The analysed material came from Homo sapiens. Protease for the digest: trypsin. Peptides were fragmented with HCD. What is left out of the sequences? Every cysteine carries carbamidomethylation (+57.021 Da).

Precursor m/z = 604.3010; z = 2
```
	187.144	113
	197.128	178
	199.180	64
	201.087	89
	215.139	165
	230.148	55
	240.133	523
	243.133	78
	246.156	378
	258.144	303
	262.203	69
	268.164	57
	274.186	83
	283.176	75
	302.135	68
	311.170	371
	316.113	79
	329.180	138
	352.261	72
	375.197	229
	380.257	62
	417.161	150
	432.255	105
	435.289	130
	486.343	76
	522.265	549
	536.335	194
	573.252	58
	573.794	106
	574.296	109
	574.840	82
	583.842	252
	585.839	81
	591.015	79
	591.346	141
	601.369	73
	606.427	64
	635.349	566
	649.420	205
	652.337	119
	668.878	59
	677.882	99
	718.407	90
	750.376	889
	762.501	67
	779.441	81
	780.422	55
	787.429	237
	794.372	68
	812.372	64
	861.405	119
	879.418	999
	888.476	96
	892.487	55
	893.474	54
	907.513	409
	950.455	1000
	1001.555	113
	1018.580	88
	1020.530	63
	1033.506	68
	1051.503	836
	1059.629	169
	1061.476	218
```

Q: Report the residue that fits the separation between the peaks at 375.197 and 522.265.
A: Here the gap is 147.068, a match for phenylalanine (F) with its residue mass of 147.068.

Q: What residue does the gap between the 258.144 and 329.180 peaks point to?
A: The gap amounts to 71.036; the matching residue is alanine (A) at residue mass 71.037.

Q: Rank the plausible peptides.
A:
  (carb)-LTAEDLFEAR (confidence 0.99)

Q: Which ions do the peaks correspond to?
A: y2 (246.156) | y3 (375.197) | y4 (522.265) | y5 (635.349) | y6 (750.376) | y7 (879.418) | y8 (950.455) | y9 (1051.503) | b2 (258.144) | b3 (329.180) | b5 (573.252) | y7-H2O (861.405) | b2-H2O (240.133) | b3-H2O (311.170) | a2 (230.148) | internal-AE (201.087) | internal-TAE (302.135) | internal-AED (316.113) | internal-TAED (417.161)

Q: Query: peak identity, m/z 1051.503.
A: Peak at m/z 1051.503, assigned y9: the last 9 residues (TAEDLFEAR), charge 1+.

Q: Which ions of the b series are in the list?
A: b2, b3 and b5.

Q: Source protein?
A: Plectin (PLEC, Q15149), residues 3784 to 3793.

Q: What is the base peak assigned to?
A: What appears at m/z 950.455 is y8, namely the last 8 residues (AEDLFEAR), charge 1+.